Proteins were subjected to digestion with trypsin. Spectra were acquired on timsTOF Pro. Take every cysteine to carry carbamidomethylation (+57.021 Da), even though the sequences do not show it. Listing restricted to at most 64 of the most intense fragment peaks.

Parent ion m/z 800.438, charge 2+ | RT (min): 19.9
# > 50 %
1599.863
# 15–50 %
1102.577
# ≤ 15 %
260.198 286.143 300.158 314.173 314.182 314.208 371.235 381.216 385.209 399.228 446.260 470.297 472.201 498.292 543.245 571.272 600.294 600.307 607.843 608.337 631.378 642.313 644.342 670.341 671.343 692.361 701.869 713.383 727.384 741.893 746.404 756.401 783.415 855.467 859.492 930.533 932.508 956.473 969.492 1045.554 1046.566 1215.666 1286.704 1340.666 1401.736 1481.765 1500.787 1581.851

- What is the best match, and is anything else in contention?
  VVDALGN[+0.9840]AIDGKGEIK (firm, 99%)

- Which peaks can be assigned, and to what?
  1599.863 (parent), 1102.577 (y11), 631.378 (y6), 1286.704 (y13), 385.209 (b4), 399.228 (internal-VDAL), 1401.736 (y14), 930.533 (y9), 1500.787 (y15), 314.173 (b3), 498.292 (b5), 746.404 (y7), 1215.666 (y12), 470.297 (a5), 1045.554 (y10), 692.361 (y14-H2O^2), 608.337 (y12^2), 670.341 (b7), 446.260 (y4), 260.198 (y2), 286.143 (internal-VDA), 741.893 (y15-H2O^2), 727.384 (b15^2), 859.492 (y8), 969.492 (b10), 1340.666 (b14), 300.158 (internal-DAL), 371.235 (y3-H2O)

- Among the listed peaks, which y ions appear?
  y2, y4, y6, y7, y8, y9, y10, y11, y12, y13, y14 and y15.